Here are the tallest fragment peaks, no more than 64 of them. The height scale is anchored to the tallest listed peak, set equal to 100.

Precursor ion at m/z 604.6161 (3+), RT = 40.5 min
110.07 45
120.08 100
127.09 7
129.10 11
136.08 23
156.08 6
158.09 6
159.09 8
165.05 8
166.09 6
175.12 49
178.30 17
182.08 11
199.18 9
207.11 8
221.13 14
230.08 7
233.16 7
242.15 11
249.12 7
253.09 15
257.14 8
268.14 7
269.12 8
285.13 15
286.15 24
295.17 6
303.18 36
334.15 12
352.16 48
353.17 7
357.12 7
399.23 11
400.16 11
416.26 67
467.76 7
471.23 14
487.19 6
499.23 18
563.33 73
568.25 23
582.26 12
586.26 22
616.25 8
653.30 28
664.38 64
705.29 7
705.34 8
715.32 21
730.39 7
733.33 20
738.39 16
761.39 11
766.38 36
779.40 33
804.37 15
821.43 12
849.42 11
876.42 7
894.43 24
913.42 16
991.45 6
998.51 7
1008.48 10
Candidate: VDHFSFANDDTFLQR
Confidence: near certain, 99%
Competing matches: none
Chemical formula: C81H114N22O26
Monoisotopic mass: 1810.8275 Da
Mass error: -0.5 ppm
Intensity explained: 73%
Backbone bonds with an ion: 12 of 14
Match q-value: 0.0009
Species: Scylla paramamosain
Observed mass: 1810.826 Da
Peak assignments:
110.07 45 immonium H
120.08 100 immonium F
127.09 7 ?
129.10 11 ?
136.08 23 ?
156.08 6 ?
158.09 6 y1-NH3
159.09 8 ?
165.05 8 ?
166.09 6 ?
175.12 49 y1
178.30 17 ?
182.08 11 ?
199.18 9 ?
207.11 8 ?
221.13 14 internal TF-CO
230.08 7 internal ND
233.16 7 ?
242.15 11 internal LQ
249.12 7 internal TF
253.09 15 internal DH
257.14 8 internal HF-CO
268.14 7 ?
269.12 8 ?
285.13 15 internal HF
286.15 24 y2-NH3
295.17 6 ?
303.18 36 y2
334.15 12 b3-H2O
352.16 48 b3
353.17 7 ?
357.12 7 ?
399.23 11 y3-NH3
400.16 11 internal DHF
416.26 67 y3
467.76 7 ?
471.23 14 a4
487.19 6 internal DHFS
499.23 18 b4
563.33 73 y4
568.25 23 b5-H2O
582.26 12 ?
586.26 22 b5
616.25 8 b11-H2O++
653.30 28 ?
664.38 64 y5
705.29 7 ?
705.34 8 a6
715.32 21 b6-H2O
730.39 7 ?
733.33 20 b6
738.39 16 ?
761.39 11 y6-H2O
766.38 36 ?
779.40 33 y6
804.37 15 b7
821.43 12 ?
849.42 11 ?
876.42 7 y7-H2O
894.43 24 y7
913.42 16 ?
991.45 6 y8-NH3
998.51 7 ?
1008.48 10 y8

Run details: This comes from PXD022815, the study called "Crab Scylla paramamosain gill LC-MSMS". Sampled organism(s): Scylla paramamosain. Cleaved with trypsin. Instrument: Orbitrap Fusion Lumos (fragmentation by HCD).